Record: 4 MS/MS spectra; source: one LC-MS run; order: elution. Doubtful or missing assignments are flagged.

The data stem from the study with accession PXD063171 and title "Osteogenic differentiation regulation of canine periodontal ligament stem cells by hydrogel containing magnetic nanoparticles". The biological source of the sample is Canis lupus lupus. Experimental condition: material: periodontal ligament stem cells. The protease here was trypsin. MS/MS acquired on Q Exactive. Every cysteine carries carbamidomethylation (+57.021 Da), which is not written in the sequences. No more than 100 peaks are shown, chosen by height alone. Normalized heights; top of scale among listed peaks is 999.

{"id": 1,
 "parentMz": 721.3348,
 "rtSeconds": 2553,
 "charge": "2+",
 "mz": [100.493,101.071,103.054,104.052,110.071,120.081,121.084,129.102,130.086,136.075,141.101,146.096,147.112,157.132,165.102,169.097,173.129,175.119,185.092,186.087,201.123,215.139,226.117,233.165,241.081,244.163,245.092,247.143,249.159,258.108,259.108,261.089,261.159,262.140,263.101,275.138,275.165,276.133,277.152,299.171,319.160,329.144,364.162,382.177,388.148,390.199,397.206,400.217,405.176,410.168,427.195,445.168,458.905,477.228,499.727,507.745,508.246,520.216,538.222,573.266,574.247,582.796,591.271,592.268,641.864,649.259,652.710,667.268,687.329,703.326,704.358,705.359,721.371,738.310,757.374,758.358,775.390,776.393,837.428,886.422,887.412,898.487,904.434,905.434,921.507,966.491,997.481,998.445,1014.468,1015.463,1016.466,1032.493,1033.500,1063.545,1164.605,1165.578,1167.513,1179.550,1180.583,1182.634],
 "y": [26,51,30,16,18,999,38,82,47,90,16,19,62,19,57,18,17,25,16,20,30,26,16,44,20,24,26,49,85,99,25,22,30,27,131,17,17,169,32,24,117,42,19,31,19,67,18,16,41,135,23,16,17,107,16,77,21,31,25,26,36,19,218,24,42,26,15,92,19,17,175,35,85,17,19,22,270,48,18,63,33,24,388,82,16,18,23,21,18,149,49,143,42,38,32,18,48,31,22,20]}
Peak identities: 147.112 is y1 +K; 262.140 is y2 +D; 319.160 is y3 +G; 390.199 is y4 +A; 477.228 is y5 +S; 591.271 is y6 +N; 704.358 is y7 +L; 775.390 is y8 +A; 904.434 is y9 +E; 1032.493 is y10 +Q; 1179.550 is y11 +F; 263.101 is b2 +(+27.99)-YA; 410.168 is b3 +F; 538.222 is b4 +Q; 667.268 is b5 +E; 738.310 is b6 +A; 129.102 is y1-18; 130.086 is y1-17; 573.266 is y6-18; 574.247 is y6-17; 687.329 is y7-17; 757.374 is y8-18; 758.358 is y8-17; 886.422 is y9-18; 887.412 is y9-17; 1015.463 is y10-17; 507.745 is y10-18(2+); 245.092 is b2-18; 520.216 is b4-18; 649.259 is b5-18; 382.177 is a3; 258.108 is int QE; 276.133 is int FQ; 299.171 is int ALN; 329.144 is int QEA; 405.176 is int FQE; 101.071 is imm(Q); 120.081 is imm(F); 136.075 is imm(Y); 121.084 is imm(F) iso1; 508.246 is y10-18(2+) iso1; 705.359 is y7 iso1; 776.393 is y8 iso1; 905.434 is y9 iso1; 1016.466 is y10-17 iso1; 1033.500 is y10 iso1
Best hit: (+27.99)-YAFQEALNSAGDK
Estimated probability: 85%
Other contenders: -
Backbone bonds with an ion: 11 of 12
Residues whose order the peaks leave open: Y1-A2

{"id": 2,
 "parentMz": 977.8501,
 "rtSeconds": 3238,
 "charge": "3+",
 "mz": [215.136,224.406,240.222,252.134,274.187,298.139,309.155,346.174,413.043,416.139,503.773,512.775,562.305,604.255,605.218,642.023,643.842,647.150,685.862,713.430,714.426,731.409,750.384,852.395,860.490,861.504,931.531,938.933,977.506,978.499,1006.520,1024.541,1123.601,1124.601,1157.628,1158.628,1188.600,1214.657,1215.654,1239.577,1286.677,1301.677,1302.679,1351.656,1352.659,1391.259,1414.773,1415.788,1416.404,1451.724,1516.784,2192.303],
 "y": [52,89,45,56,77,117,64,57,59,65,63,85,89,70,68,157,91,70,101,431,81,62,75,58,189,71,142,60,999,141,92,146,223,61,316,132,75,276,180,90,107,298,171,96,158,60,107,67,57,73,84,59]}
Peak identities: 274.187 is y2 +VR; 713.430 is y6; 860.490 is y7 +F; 931.531 is y8 +A; 1157.628 is y10 +PE; 1214.657 is y11 +G; 1301.677 is y12 +S; 1414.773 is y13 +L; 1024.541 is b10; 512.775 is b10(2+); 1123.601 is b11 +V; 562.305 is b11(2+); 1286.677 is b12 +Y; 643.842 is b12(2+); 1516.784 is b14 +TE; 1006.520 is b10-18; 503.773 is b10-18(2+); 685.862 is b13-17(2+); 750.384 is b14-17(2+); 298.139 is int PEA; 346.174 is int FPT; 1124.601 is b11 iso1; 1158.628 is y10 iso1; 1215.654 is y11 iso1; 1302.679 is y12 iso1; 1415.788 is y13 iso1
Best hit: QVTVHSTVTAVYTELSGPEAFPTQIVR with an M+1 precursor
Estimated probability: 90%
Other contenders: -
Backbone bonds with an ion: 11 of 26
Residues whose order the peaks leave open: Q1-A10, T13-E14, P18-E19, P22-I25, V26-R27

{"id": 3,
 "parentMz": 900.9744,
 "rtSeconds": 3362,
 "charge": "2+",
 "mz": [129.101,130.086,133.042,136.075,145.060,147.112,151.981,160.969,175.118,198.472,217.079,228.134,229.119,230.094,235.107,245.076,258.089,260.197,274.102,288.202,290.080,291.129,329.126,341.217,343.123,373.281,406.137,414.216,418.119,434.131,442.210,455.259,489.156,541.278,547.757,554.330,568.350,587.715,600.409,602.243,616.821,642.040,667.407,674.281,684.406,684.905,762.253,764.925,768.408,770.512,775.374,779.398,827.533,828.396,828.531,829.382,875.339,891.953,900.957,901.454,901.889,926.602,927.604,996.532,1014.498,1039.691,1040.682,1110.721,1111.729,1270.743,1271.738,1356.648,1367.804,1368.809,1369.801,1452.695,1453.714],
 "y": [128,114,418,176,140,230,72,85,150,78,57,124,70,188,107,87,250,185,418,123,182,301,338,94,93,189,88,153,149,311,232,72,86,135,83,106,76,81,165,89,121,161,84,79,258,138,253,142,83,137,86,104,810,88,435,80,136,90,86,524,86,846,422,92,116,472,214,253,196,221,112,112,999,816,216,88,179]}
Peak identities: 147.112 is y1 +K; 260.197 is y2 +L; 373.281 is y3 +L; 600.409 is y5 +NI; 770.512 is y7 +GI; 827.533 is y8 +G; 926.602 is y9 +V; 1039.691 is y10 +I; 1110.721 is y11 +A; 1270.743 is y12 +C; 1367.804 is y13 +P; 684.406 is y13(2+); 145.060 is b2 +SG; 274.102 is b3 +E; 434.131 is b4 +C; 762.253 is b7 +PCA; 875.339 is b8 +I; 129.101 is y1-18; 130.086 is y1-17; 406.137 is a4; 228.134 is int IN; 230.094 is int CP-28; 258.089 is int CP; 290.080 is int EC; 329.126 is int PCA; 341.217 is int INI; 418.119 is int CPC; 442.210 is int PCAI; 489.156 is int CPCA; 541.278 is int PCAIV; 133.042 is imm(C(cam)); 684.905 is y13(2+) iso1; 828.531 is y8 iso1; 927.604 is y9 iso1; 1111.729 is y11 iso1; 1271.738 is y12 iso1; 1368.809 is y13 iso1
Best hit: SGECPCAIVGGINILLK
Estimated probability: 99%
Other contenders: -
Backbone bonds with an ion: 13 of 16
Residues whose order the peaks leave open: S1-G2, G11-I12, N13-I14

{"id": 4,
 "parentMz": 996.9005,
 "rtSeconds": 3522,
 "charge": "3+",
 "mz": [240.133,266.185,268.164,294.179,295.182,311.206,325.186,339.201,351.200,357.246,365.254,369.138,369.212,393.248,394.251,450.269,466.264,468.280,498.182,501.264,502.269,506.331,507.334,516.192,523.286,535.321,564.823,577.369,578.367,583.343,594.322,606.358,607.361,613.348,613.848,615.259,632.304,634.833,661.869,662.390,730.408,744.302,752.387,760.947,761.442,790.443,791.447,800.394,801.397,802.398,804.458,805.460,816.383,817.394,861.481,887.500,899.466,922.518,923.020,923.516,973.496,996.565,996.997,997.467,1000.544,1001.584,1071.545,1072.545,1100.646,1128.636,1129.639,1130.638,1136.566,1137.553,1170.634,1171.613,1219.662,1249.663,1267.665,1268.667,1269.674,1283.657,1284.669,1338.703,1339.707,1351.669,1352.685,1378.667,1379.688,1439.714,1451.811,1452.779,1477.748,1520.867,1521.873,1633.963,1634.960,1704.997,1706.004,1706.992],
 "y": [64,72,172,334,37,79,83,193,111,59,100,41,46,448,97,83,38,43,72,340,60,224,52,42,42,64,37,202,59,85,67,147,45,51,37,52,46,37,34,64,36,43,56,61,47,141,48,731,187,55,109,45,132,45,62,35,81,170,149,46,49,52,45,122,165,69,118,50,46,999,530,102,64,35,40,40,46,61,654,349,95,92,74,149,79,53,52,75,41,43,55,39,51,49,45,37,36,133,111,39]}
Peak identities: 501.264 is y4; 632.304 is y5 +M; 800.394 is y7 +PA; 899.466 is y8 +V; 1071.545 is y10 +AT; 1267.665 is y12 +PV; 1338.703 is y13 +A; 240.133 is b3 +APA; 339.201 is b4 +V; 535.321 is b6 +PV; 606.358 is b7 +A; 804.458 is b9 +PT; 1128.636 is b12 +PVQ; 1249.663 is y12-18; 311.206 is a4; 578.367 is a7; 1100.646 is a12; 268.164 is int PAV; 325.186 is int PVQ; 369.212 is int VAPT; 466.264 is int PVAPT; 468.280 is int PVATV; 523.286 is int PTPVQ; 502.269 is y4 iso1; 607.361 is b7 iso1; 801.397 is y7 iso1; 802.398 is y7 iso2; 805.460 is b9 iso1; 1072.545 is y10 iso1; 1129.639 is b12 iso1; 1130.638 is b12 iso2; 1268.667 is y12 iso1; 1269.674 is y12 iso2; 1339.707 is y13 iso1
Best hit: APAVPVAPTPVQPP(+15.99)VVIAPVATVPAMPQEK with an M+1 precursor
Estimated probability: 70%
Other contenders: APAVPVAPTPVQP(+15.99)PVVIAPVATVPAMPQEK with an M+1 precursor, probability 10%
Same sequence; the site is what is uncertain.